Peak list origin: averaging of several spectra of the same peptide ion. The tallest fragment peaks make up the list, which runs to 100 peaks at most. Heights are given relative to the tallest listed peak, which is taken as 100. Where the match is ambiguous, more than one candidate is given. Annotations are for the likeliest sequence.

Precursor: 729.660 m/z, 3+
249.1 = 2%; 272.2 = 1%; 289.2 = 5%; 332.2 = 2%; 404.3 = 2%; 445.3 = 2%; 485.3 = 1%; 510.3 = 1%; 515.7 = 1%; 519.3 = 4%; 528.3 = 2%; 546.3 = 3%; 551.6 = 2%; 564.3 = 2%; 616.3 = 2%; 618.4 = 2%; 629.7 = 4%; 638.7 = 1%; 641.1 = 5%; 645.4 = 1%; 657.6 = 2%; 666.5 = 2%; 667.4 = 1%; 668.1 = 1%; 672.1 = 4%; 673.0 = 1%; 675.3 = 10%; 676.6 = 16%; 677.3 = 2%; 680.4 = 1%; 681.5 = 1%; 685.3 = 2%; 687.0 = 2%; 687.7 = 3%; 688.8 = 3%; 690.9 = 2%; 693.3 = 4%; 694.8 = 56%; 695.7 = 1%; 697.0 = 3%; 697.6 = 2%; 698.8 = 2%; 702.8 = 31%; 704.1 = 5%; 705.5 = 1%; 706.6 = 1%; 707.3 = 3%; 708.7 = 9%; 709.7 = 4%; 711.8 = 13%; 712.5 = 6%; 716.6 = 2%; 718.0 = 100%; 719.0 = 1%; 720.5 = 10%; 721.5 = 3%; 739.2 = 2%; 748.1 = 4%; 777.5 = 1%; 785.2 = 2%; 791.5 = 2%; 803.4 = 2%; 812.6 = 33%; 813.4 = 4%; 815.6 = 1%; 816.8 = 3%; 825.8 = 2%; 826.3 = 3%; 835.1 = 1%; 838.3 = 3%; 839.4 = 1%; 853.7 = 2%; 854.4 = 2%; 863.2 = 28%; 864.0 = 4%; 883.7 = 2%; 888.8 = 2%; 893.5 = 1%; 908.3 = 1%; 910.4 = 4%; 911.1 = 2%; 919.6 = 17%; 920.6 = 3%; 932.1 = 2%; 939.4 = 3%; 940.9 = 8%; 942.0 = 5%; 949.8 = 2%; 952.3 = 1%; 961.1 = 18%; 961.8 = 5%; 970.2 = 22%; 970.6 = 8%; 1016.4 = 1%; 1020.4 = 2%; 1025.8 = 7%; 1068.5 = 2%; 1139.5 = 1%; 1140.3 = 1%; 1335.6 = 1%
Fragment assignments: 249.1 b2 | 289.2 y2 | 332.2 b3-H2O | 445.3 b4-H2O | 519.3 y4 | 546.3 b5-H2O | 564.3 b5 | 618.4 y5 | 675.3 y6 | 711.8 y12-NH3++ or y12-H2O++ | 720.5 y12++ | 812.6 y14++ | 838.3 y7 | 839.4 y7 iso1 | 863.2 y15++ | 919.6 y16++ | 939.4 y8 | 961.1 y17-H2O++ | 970.2 y17++
Hits:
* M[Oxidation]TTLTPSYHAETYGVDDNR (very strong, 99%)
Elemental formula: C92H139N25O35S
Theoretical neutral mass: 2185.9586 Da
Explained intensity: 31%
Bond coverage: 11 of 18
Species: Schizosaccharomyces pombe
Order not shown by the fragments: M1-T2, P6-S7, Y8-E11, N18-R19

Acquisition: Sample species: Schizosaccharomyces pombe. The fragments were produced by CID. Fragments were measured at unit resolution, so match them within 0.5 m/z.